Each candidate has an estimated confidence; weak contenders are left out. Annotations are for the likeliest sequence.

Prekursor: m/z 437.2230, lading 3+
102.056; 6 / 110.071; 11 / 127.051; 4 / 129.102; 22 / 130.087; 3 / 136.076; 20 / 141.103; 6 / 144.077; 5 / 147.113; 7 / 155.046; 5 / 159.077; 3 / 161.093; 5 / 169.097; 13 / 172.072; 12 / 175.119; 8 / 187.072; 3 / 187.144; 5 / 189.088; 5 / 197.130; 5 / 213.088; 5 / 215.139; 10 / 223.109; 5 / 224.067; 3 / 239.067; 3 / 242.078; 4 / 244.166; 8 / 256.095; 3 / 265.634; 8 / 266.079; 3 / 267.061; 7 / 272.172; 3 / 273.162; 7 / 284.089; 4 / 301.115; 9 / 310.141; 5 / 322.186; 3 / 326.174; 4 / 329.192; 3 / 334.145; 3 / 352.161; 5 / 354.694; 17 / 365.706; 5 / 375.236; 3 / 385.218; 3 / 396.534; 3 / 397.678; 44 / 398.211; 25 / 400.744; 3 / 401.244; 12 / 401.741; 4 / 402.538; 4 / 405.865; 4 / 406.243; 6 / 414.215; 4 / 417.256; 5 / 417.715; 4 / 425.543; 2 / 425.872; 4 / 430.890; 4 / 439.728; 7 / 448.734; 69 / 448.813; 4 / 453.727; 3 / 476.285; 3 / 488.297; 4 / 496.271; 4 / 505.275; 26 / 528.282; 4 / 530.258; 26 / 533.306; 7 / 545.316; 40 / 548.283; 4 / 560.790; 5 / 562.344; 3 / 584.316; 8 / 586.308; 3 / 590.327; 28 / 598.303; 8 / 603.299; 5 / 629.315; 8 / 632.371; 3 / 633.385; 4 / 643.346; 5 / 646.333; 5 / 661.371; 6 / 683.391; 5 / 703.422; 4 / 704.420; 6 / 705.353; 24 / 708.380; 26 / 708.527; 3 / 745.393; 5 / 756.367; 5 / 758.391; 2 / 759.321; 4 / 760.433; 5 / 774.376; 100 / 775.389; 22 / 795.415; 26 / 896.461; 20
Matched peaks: 175.119 = y1+ | 417.256 = y3+ | 488.297 = y4+ | 545.316 = y5+ | 273.162 = y5++ | 708.380 = y6+ | 354.694 = y6++ | 795.415 = y7+ | 398.211 = y7++ | 896.461 = y8+ | 448.734 = y8++ | 505.275 = y9++ | 598.303 = y11++ | 172.072 = b2+ | 301.115 = b3+ | 439.728 = y8-H2O++ | 496.271 = y9-H2O++ | 560.790 = y10-H2O++ | 155.046 = b2-NH3+ | 284.089 = b3-NH3+ | 144.077 = a2+ | 102.056 = Imm-E | 136.076 = Imm-Y
Likeliest peptide: NGEITSYGANKR
Assignment confidence: firm, 99%
Mods: none
Molecular formula: C54H88N18O20
Calculated mass: 1308.6422 Da
Error: +3.8 ppm
Intensity explained: 38%
Bond coverage: 10 of 11
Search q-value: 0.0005
Species: Methanococcus maripaludis
Neutral mass: 1308.647 Da
Termini: one end was not made by the enzyme
Stretches of unproven order: N10-K11

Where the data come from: Organisms in this study: Nitratidesulfovibrio vulgaris str. Hildenborough and Methanococcus maripaludis S2. Experimental condition: treatment: monoculture; material: whole cells; medium: CCMA medium, anaerobic, 37 °C; time: stationary phase. The proteins were cleaved with trypsin. Fragmentation by HCD; spectra measured on Orbitrap Exploris 480.